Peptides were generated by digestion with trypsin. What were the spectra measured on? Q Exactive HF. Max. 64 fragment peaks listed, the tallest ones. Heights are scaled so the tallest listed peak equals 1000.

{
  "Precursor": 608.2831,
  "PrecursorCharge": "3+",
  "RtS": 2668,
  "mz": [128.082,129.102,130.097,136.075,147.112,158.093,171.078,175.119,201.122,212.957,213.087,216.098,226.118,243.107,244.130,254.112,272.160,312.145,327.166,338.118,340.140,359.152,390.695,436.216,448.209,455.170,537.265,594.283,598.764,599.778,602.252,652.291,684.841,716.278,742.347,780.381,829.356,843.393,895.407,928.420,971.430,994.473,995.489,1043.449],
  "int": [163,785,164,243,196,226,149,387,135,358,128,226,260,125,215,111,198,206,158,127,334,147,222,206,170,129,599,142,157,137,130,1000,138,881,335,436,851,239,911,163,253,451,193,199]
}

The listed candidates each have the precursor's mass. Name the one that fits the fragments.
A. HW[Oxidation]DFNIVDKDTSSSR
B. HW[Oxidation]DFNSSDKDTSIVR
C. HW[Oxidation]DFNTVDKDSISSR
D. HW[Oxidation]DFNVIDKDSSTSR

Choice A, HW[Oxidation]DFNIVDKDTSSSR. Matched ions (b and y): 18 for A, 7 for B, 7 for C and 15 for D.

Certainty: 85%
Explained peaks:
mz,ion
175.119,y1
436.216,y4
537.265,y5
652.291,y6
780.381,y7
390.695,y7 2+
895.407,y8
448.209,y8 2+
994.473,y9
684.841,y12 2+
742.347,y13 2+
843.393,y14 2+
340.140,b2
455.170,b3
716.278,b5
829.356,b6
928.420,b7
1043.449,b8
158.093,y1-NH3
312.145,a2
244.130,DK internal